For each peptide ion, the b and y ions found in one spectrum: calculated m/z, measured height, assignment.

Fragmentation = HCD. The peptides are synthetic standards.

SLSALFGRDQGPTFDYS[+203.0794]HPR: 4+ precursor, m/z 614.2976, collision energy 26
(201.1234, 1.00) b2
(205.1190, 0.02) y3^2
(272.1717, 0.15) y2
(288.1554, 0.16) b3
(359.1925, 0.15) b4
(409.2306, 0.04) y3
(472.2766, 0.10) b5
(566.7909, 0.02) b11^2
(661.6379, 0.13) y15^3
(699.3420, 0.10) y4
(723.0116, 0.05) y17^3
(752.0223, 0.37) y18^3
(991.9532, 0.12) y15^2

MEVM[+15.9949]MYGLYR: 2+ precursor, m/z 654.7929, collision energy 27
(175.1190, 0.11) y1
(261.0904, 0.98) b2
(338.1823, 0.14) y2
(360.1588, 0.27) b3
(451.2664, 0.06) y3
(475.2172, 0.16) y7^2
(507.1942, 0.16) b4
(508.2878, 0.56) y4
(524.7513, 0.43) y8^2
(638.2347, 0.05) b5
(671.3511, 0.68) y5
(801.2980, 0.03) b6
(802.3916, 1.00) y6
(949.4270, 0.83) y7
(1048.4955, 0.64) y8
(1177.5381, 0.14) y9

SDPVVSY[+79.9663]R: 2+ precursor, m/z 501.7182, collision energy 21
(203.0663, 0.04) b2
(300.1190, 0.02) b3
(399.1874, 0.04) b4
(400.6888, 1.00) y6^2
(458.2022, 0.02) y7^2
(498.2558, 0.03) b5
(505.1806, 0.07) y3
(604.2491, 0.12) y4
(703.3174, 0.03) y5
(800.3702, 0.08) y6

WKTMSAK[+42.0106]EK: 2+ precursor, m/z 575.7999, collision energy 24
(147.1128, 0.04) y1
(276.1554, 0.02) y2
(315.1815, 0.27) b2
(416.2292, 0.06) b3
(446.2609, 0.02) y3
(482.7602, 0.15) y8^2
(517.2980, 0.03) y4
(547.2697, 0.02) b4
(604.3301, 0.09) y5
(735.3705, 0.14) y6
(836.4182, 1.00) y7
(875.4444, 0.02) b7
(964.5132, 0.05) y8
(1004.4870, 0.03) b8

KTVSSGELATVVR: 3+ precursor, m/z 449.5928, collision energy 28
(175.1190, 0.10) y1
(230.1499, 0.02) b2
(237.6554, 0.08) y4^2
(273.1739, 0.02) y5^2
(274.1874, 0.19) y2
(329.2183, 0.05) b3
(329.7159, 0.02) y6^2
(345.1768, 0.04) b7^2
(373.2558, 0.32) y3
(401.7189, 0.03) b8^2
(416.2504, 0.03) b4
(437.2375, 0.01) b9^2
(466.2640, 0.07) y9^2
(474.3035, 1.00) y4
(487.7613, 0.01) b10^2
(503.2824, 0.04) b5
(545.3406, 0.84) y5
(560.3038, 0.15) b6
(658.4246, 0.16) y6
(689.3464, 0.99) b7
(802.4305, 0.34) b8
(873.4677, 0.07) b9
(974.5153, 0.01) b10

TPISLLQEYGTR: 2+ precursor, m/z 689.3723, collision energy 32
(175.1190, 0.10) y1
(199.1077, 0.30) b2
(276.1666, 0.04) y2
(312.1918, 0.17) b3
(333.1881, 0.09) y3
(399.2238, 0.20) b4
(496.2514, 0.20) y4
(512.3079, 0.08) b5
(625.2940, 0.18) y5
(625.3920, 0.02) b6
(638.8484, 0.12) y11^2
(753.3526, 0.46) y6
(866.4366, 0.60) y7
(882.4931, 0.01) b8
(979.5208, 0.31) y8
(1066.5527, 1.00) y9
(1179.6368, 0.35) y10
(1276.6896, 0.03) y11

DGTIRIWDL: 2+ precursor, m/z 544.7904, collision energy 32
(132.1019, 0.85) y1
(173.0557, 0.16) b2
(247.1288, 0.65) y2
(274.1034, 0.19) b3
(433.2082, 0.07) y3
(543.2885, 0.54) b5
(656.3726, 0.39) b6
(702.3933, 0.66) y5
(815.4774, 0.70) y6
(842.4519, 0.73) b7
(916.5251, 0.26) y7
(957.4789, 1.00) b8

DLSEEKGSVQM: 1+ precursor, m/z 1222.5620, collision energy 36
(229.1183, 0.65) b2
(278.1169, 0.10) y2
(316.1503, 0.55) b3
(377.1853, 0.03) y3
(445.1929, 0.41) b4
(574.2355, 0.60) b5
(649.3338, 1.00) y6
(702.3304, 0.18) b6
(759.3519, 0.80) b7
(778.3763, 0.30) y7
(846.3840, 0.76) b8
(907.4189, 0.11) y8
(945.4524, 0.37) b9
(994.4510, 0.14) y9
(1073.5110, 0.20) b10
(1107.5350, 0.12) y10

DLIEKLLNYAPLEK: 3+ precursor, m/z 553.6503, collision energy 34
(147.1128, 0.16) y1
(229.1183, 0.67) b2
(243.6497, 0.10) y4^2
(276.1554, 0.21) y2
(279.1683, 0.02) y5^2
(342.2024, 0.07) b3
(360.7000, 0.01) y6^2
(389.2395, 0.07) y3
(471.2449, 0.04) b4
(486.2922, 1.00) y4
(551.8108, 0.01) b9^2
(557.3293, 0.36) y5
(594.8530, 0.44) y10^2
(599.3399, 0.03) b5
(659.3743, 0.41) y11^2
(712.4240, 0.11) b6
(715.9163, 0.59) y12^2
(720.3926, 0.25) y6
(825.5081, 0.03) b7
(834.4356, 0.28) y7
(939.5510, 0.06) b8
(947.5197, 0.25) y8
(1060.6038, 0.16) y9
(1188.6987, 0.04) y10